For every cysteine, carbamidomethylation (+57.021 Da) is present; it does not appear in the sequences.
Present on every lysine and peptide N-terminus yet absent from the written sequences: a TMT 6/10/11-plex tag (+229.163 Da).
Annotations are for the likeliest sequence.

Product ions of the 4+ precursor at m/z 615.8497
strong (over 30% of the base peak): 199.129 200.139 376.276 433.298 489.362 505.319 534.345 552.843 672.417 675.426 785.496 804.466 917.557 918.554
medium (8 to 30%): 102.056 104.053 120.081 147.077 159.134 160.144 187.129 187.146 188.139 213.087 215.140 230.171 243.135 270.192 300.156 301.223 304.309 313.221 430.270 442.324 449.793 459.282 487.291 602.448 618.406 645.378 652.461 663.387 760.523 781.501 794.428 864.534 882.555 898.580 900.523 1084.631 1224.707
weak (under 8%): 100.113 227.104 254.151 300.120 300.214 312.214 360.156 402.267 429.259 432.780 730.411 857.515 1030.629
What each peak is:
376.276	y1
433.298	y2
534.345	y3
663.387	y4
794.428	y5
442.324	b2
652.461	b4
781.501	b5
882.555	b6
645.378	y4-H2O
864.534	b6-H2O
360.156	int. EVM
102.056	Imm-E
104.053	Imm-M
230.171	cleaved tag
Best match: VLPLETLVTDAGEVMETGK [confident]
Formula: C103[13C]8H188N22[15N]2O35S
Monoisotopic mass: 2459.3599 Da
Precursor error: +4.0 ppm
Share of listed intensity explained: 25%
Cleavages seen: 9 of 18
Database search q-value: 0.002
From protein: Stalled ribosome sensor GCN1 (Gcn1, F1LRI5)
Location: 617-635
Organism: Rattus norvegicus

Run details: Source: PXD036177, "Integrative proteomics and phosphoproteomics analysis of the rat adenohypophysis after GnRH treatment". organism=Rattus norvegicus. Recorded for this sample: material: adenohypophysis; multiplexed conditions: negative control and GnRH (gonadorelin) treated. Protease used: trypsin. How were the spectra acquired? On Q Exactive HF, using HCD.